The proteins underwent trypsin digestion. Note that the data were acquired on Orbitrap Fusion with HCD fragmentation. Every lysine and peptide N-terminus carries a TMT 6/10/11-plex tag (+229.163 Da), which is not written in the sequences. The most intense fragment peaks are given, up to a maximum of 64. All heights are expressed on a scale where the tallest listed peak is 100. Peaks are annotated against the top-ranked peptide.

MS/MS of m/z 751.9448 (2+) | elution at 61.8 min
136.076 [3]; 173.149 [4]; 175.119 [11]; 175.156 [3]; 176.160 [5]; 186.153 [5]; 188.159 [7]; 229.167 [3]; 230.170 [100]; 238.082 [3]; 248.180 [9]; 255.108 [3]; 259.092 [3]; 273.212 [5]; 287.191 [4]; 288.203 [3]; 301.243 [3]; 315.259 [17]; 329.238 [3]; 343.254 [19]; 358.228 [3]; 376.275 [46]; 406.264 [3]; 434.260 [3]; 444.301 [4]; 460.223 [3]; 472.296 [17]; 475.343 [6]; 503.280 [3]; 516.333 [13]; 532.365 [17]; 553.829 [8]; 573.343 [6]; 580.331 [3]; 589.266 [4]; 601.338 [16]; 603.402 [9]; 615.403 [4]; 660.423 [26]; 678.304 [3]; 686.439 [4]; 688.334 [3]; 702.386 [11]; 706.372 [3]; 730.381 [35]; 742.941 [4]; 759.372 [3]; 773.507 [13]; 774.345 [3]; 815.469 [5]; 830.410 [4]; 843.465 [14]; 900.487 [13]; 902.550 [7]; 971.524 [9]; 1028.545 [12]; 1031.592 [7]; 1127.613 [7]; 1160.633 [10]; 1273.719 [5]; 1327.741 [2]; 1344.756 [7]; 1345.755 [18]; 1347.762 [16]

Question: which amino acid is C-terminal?
Lysine, K.

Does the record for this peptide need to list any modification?
No.

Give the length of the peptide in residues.
A total of 10 residues.

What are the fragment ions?
376.275 (y1) | 475.343 (y2) | 532.365 (y3) | 603.402 (y4) | 660.423 (y5) | 773.507 (y6) | 902.550 (y7) | 1031.592 (y8) | 1160.633 (y9) | 343.254 (b1) | 472.296 (b2) | 601.338 (b3) | 730.381 (b4) | 843.465 (b5) | 900.487 (b6) | 971.524 (b7) | 1028.545 (b8) | 1127.613 (b9) | 315.259 (a1) | 444.301 (a2) | 573.343 (a3) | 702.386 (a4) | 815.469 (a5) | 742.941 (precursor-H2O++) | 259.092 (int(EE)) | 230.170 (whole tag)

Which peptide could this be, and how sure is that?
IEEEIGAGVK, probability 0.99

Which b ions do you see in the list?
b1, b2, b3, b4, b5, b6, b7, b8 and b9.

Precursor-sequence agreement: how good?
The error is -0.5 ppm, given a calculated m/z of 751.9452.

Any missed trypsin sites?
Missed cleavages: none.

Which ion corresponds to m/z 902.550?
The annotation at m/z 902.550 is y7, which stands for the last 7 residues (EIGAGVK), charge 1+.